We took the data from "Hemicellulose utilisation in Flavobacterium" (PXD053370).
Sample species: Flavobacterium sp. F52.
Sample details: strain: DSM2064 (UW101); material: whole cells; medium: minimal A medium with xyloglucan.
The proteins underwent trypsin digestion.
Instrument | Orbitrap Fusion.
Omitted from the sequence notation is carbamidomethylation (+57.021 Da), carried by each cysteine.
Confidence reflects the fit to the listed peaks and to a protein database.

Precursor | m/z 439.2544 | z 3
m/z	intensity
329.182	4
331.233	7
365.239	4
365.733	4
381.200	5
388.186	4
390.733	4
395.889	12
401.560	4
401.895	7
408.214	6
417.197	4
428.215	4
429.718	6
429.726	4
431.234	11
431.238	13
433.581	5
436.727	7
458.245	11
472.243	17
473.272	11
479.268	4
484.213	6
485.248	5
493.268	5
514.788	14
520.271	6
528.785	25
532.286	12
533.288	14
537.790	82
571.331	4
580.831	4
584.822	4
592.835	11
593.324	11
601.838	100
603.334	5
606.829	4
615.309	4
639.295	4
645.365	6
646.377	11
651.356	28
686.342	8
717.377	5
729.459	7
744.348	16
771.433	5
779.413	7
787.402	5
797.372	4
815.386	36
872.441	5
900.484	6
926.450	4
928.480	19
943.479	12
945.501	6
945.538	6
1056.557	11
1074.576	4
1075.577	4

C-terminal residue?
Lysine (K)

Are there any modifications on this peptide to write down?
No, none.

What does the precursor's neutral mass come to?
Computed: 1314.741 Da. Method: (m/z − 1.00728) × 3.

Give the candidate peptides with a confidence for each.
IKETDRLEALK
Assignment confidence: 0.99
Lower-ranked matches: -

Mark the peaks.
601.838 y(10)^2; 537.790 y(9)^2; 528.785 b(9)^2; 473.272 y(8)^2; 592.835 y(10)-18^2; 1056.557 b(9); 593.324 y(10)-17^2; 729.459 y(6); 331.233 y(3); 520.271 b(9)-17^2; 945.538 y(8); 493.268 b(8)^2; 433.581 parent-17^3; 1075.577 y(9) 13C; 365.239 y(6)^2; 401.560 y(10)^3; 1074.576 y(9)